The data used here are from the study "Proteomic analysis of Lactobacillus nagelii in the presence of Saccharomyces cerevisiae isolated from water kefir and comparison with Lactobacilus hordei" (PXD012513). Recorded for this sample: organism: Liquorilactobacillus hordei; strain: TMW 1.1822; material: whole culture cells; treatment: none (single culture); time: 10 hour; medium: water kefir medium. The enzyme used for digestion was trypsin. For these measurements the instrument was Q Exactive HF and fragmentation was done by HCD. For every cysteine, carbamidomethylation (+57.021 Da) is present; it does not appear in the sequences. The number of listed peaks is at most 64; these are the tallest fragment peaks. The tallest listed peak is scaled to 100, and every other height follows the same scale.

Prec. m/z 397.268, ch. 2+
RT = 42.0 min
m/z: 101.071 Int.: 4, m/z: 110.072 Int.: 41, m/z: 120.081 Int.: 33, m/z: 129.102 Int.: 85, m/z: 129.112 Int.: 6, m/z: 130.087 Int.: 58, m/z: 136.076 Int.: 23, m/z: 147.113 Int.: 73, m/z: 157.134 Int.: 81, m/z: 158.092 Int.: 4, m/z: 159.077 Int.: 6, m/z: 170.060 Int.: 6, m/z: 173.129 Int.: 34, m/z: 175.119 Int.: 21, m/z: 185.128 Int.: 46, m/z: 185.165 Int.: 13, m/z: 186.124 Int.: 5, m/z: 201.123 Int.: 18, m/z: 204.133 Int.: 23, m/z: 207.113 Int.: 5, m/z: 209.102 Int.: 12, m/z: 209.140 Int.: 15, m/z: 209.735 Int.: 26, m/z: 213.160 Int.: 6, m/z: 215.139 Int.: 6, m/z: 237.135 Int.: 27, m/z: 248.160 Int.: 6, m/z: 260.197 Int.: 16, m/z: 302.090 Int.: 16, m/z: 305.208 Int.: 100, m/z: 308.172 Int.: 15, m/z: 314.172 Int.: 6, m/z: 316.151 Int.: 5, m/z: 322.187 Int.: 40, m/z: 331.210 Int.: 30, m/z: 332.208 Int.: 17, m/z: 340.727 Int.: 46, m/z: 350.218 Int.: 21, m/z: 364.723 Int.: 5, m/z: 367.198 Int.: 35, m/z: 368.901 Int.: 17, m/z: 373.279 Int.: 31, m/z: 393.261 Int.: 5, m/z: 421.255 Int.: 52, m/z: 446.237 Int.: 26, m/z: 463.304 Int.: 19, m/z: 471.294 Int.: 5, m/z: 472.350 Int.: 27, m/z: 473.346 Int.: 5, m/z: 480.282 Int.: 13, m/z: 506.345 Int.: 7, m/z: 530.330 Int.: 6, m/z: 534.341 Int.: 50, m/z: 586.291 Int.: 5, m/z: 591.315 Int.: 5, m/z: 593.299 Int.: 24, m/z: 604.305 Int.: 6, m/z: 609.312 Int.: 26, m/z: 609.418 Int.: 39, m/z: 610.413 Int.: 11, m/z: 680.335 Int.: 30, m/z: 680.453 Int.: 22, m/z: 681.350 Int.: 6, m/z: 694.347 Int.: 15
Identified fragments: y1 +K 147.113, y2 +L 260.197, y3 +L 373.279, y4 +V 472.350, y5(2+) +H 305.208, y6(2+) +A 340.727, b2 +LA 185.128, b3 +H 322.187, b4 +V 421.255, b5 +L 534.341, y1-18 129.102, y1-17 130.087, a2 157.134, a4 393.261, a5 506.345, VL-28 internal 185.165, AH internal 209.102, HV-28 internal 209.140, VL internal 213.160, HV internal 237.135, AHV internal 308.172, HVL internal 350.218, HVLL internal 463.304, immonium H 110.072
Ranked matches:
#1 LAHVLLK (0.99)
Modifications: none
Formula: C38H68N10O8
Calculated mass: 792.5222 Da
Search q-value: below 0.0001
Protein's organism: Liquorilactobacillus hordei
Precursor neutral mass: 792.521 Da